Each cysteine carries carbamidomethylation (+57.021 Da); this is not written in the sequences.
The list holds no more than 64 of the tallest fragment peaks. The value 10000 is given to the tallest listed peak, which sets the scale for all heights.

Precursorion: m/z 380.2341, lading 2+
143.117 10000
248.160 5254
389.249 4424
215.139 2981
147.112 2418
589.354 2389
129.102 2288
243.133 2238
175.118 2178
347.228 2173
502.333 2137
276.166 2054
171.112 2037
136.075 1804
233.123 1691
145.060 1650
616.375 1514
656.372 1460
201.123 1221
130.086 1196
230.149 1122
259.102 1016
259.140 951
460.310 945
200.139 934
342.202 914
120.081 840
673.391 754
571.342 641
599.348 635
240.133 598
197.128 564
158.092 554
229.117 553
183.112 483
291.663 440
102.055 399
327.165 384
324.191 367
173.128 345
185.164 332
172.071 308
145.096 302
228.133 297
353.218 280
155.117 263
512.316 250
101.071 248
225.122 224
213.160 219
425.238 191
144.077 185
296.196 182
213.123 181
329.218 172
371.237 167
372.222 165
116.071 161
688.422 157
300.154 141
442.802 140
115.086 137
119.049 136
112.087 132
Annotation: a2 = 143.117, y2 = 248.160, internal EI-CO = 215.139, y1 = 147.112, y5 = 589.354, y1-H2O = 129.102, internal EI = 243.133, y3 = 347.228, b2 = 171.112, internal VT = 201.123, y1-NH3 = 130.086, y2-H2O = 230.149, y4 = 460.310, internal VEI = 342.202, y5-H2O = 571.342, internal VE = 229.117, internal VT-H2O = 183.112, immonium E = 102.055, internal VEI-H2O = 324.191, internal VT-CO = 173.128, internal IV-CO = 185.164, internal EI-H2O = 225.122, internal IV = 213.160, y3-H2O = 329.218, y6 = 688.422, b3 = 300.154
Suggested sequence: AVEIVTK, 0.99
Error: -0.2 ppm
Backbone bonds with an ion: 6 of 6
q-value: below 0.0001
Protein: Isoleucine--tRNA ligase (ileS, A0AA87NP28)
Protein positions: 884-890
Neutral mass: 758.454 Da
Order not shown by the fragments: none
Likely interfering peptide: SGNILTR (2+), giving b2 = 145.060, y1 = 175.118, b3 = 259.102, y2 = 276.166, y3 = 389.249, y4 = 502.333, y5 = 616.375

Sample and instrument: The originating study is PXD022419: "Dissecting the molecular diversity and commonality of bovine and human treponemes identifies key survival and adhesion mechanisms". Enzyme: trypsin. Instrument = Q Exactive.